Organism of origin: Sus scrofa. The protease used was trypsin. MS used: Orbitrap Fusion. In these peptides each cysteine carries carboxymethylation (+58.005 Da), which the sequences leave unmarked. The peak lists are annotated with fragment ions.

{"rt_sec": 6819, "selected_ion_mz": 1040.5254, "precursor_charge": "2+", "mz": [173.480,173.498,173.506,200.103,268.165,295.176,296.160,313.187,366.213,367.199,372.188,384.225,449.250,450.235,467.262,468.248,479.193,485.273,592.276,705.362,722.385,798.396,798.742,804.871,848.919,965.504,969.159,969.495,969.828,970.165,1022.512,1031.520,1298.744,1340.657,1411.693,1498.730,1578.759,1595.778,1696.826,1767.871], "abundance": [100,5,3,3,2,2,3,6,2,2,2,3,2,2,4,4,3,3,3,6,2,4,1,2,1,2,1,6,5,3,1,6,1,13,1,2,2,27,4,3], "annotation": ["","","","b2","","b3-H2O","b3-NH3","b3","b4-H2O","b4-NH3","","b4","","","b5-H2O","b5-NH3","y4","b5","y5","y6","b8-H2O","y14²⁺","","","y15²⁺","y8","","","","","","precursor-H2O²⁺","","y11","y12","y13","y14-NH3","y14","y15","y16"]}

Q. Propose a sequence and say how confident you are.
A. {"QALATPSAPYDFILLNCGK": "high, 99%"}